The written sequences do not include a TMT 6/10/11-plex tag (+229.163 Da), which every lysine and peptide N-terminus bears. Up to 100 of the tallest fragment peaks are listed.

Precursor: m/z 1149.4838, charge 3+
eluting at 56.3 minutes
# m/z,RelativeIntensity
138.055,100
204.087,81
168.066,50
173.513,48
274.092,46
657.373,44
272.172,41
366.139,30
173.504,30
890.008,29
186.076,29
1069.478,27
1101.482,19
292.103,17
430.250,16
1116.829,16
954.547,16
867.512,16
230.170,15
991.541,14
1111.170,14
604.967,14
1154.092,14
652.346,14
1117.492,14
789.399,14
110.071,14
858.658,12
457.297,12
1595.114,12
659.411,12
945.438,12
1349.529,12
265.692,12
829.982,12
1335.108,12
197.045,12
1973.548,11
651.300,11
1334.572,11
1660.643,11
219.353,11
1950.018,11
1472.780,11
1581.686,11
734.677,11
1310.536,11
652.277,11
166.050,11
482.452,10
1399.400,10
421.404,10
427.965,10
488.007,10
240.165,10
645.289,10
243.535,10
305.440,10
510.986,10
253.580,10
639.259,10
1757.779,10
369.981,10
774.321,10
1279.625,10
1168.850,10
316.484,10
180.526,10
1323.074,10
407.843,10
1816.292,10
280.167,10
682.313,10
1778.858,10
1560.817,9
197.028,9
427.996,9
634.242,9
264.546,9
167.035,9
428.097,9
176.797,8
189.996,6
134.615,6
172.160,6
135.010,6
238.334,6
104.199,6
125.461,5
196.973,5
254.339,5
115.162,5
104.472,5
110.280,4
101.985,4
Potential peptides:
  AEVGAPLSPDHS(+79.97)EEEEEEEEGLEEDEPR 90%
Molecular formula: C136[13C]4H214N34[15N]O64P
Theoretical neutral mass: 3445.4409 Da
Precursor error: -3.3 ppm
Taxon: Homo sapiens
Observed mass: 3445.430 Da
Residues whose order the peaks leave open: A1-E2, V3-A5, P6-L7, P9-H11, S12-L22, E24-E26, P27-R28
Peak identities: imm(H) 110.071, intact tag 230.170, y2 272.172, b2 430.250, y5 645.289, b11++ 652.346, b5 657.373, y6 774.321, b7 867.512, b8 954.547, parent-H3PO4+++ 1116.829

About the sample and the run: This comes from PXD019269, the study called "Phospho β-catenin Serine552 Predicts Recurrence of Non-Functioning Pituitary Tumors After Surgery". Sample: Homo sapiens. Recorded for this sample: material: pituitary tumour tissue; clinical group: non-functioning pituitary tumour; extract: TiO2 phosphopeptide enrichment; tmt channels: non-invasive/non-recurrent (126), invasive (127, 129), recurrent (130); fraction: bRPLC fraction 11. Proteolysis was carried out with trypsin. Acquired on LTQ Orbitrap with HCD.